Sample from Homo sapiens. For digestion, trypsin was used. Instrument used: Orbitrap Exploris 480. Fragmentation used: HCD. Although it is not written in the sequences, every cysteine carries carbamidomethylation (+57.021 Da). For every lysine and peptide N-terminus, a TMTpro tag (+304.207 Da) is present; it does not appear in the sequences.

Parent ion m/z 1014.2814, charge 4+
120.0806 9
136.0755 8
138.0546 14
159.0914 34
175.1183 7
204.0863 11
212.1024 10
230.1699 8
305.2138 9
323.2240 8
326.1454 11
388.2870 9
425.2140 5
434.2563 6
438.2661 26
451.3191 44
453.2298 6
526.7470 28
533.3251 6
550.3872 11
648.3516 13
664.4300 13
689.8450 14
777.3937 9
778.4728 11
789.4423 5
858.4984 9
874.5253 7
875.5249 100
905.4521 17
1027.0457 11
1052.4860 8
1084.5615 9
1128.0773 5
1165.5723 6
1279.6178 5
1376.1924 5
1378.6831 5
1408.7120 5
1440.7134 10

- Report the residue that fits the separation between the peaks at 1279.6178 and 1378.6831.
  The step is 99.0653; valine (V) has residue mass 99.0684 and matches it.

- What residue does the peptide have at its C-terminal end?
  Lysine [K].

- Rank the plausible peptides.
  EVDEQM[Oxidation]LNVQNKN[Deamidated]SSYFVEWIPNNVK
Confidence: 85%
Other possibilities: EVDEQM[Oxidation]LNVQN[Deamidated]KNSSYFVEWIPNNVK (confidence 10%)
The doubt is over which residue is modified.

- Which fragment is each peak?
  immonium F 120.0806, immonium Y 136.0755, immonium W 159.0914, internal-PN 212.1024, intact tag 305.2138, internal-PNN 326.1454, internal-PNNV 425.2140, b1 434.2563, y5++ 438.2661, y1 451.3191, b2 533.3251, y2 550.3872, b3 648.3516, y3 664.4300, b4 777.3937, y4 778.4728, y5-NH3 858.4984, y5 875.5249, b5 905.4521, b12++ 1027.0457, b6 1052.4860, b13++ 1084.5615, b14++ 1128.0773, b7 1165.5723, b8 1279.6178, b18++ 1376.1924, b9 1378.6831, b19++ 1440.7134